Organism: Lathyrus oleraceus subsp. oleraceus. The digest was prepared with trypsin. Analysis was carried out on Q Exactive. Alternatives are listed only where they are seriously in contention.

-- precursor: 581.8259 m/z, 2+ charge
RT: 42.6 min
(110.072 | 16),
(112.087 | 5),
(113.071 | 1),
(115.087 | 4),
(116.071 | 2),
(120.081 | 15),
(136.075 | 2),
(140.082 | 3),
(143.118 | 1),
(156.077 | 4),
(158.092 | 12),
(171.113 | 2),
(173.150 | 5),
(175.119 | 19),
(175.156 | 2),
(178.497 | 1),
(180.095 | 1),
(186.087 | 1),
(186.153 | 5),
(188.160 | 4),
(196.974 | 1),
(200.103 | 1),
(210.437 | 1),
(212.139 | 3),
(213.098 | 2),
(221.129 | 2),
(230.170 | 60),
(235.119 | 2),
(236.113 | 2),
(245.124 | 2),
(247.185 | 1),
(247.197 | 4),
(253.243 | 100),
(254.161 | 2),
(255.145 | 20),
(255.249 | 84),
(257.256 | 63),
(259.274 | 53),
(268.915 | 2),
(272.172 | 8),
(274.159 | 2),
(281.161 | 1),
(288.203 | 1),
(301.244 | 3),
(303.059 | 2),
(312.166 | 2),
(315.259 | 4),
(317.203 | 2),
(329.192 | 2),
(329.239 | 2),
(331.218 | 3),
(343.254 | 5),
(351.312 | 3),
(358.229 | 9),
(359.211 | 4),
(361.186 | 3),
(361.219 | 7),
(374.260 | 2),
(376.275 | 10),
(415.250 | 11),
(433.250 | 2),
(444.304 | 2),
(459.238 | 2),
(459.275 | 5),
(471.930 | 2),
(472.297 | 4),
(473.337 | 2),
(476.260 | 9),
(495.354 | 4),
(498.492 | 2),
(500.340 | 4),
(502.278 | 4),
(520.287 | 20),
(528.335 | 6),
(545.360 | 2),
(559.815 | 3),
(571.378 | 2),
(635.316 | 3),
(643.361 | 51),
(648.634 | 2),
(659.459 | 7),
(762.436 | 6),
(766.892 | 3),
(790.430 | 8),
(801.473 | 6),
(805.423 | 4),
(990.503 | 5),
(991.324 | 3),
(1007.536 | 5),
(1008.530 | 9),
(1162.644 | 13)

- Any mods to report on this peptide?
  Yes - a TMT 6/10/11-plex tag on the N-terminus.

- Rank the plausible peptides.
  [TMT6plex]-QGLDFTPR
Probability correct: 0.99

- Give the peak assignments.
  230.170 cleaved tag, 643.361 b4+, 520.287 y4+, 255.145 y2-NH3+, 175.119 y1+, 120.081 imm. F, 1162.644 precursor+, 158.092 y1-NH3+, 415.250 b2+, 358.229 b1+, 272.172 y2+, 790.430 b5+, 528.335 b3+, 762.436 a5+, 112.087 imm. R-NH3, 500.340 a3+, 502.278 y4-H2O+, 805.423 y7+, 635.316 y5+, 254.161 y2-H2O+